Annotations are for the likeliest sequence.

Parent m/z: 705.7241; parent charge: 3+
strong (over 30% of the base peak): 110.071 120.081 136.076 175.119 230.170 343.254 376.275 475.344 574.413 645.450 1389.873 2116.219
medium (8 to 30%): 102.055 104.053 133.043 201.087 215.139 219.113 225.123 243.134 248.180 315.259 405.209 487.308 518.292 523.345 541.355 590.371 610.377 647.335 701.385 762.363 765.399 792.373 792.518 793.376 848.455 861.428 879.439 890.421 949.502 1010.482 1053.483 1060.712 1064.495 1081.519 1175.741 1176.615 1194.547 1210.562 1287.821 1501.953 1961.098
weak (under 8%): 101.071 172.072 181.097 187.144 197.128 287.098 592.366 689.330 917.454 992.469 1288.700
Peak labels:
376.275 → y(1)+
475.344 → y(2)+
574.413 → y(3)+
645.450 → y(4)+
792.518 → y(5)+
487.308 → b(2)+
765.399 → b(4)+
879.439 → b(5)+
1010.482 → b(6)+
1081.519 → b(7)+
1210.562 → b(8)+
861.428 → b(5)-H2O+
992.469 → b(6)-H2O+
1064.495 → b(7)-NH3+
102.055 → a(1)+
201.087 → int. AE
215.139 → int. EL-CO
219.113 → int. FA
225.123 → int. EL-H2O
243.134 → int. EL
104.053 → immonium M
120.081 → immonium F
136.076 → immonium Y
230.170 → whole tag
Candidates, best first: {"EK(+229.16)YDNMAELFAVVK(+229.16)": 0.99}
Theoretical neutral mass: 2114.1488 Da; Precursor error: +0.8 ppm; Matched intensity: 54%; Bond coverage: 11 of 13; Precursor neutral mass: 2114.150 Da; Order taken from the database: E1-K2, Y3-D4

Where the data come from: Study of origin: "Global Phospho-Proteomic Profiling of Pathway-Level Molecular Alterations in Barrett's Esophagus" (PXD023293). The sample is from Homo sapiens. Sample details: material: esophageal biopsy; multiplexed: Barrett's esophagus, paired adjacent normal and non-Barrett's control biopsies. Proteins were cut into peptides with trypsin. The data come from Q Exactive HF-X. Multiply charged fragments may be listed at their singly charged m/z, since the data were charge-deconvoluted.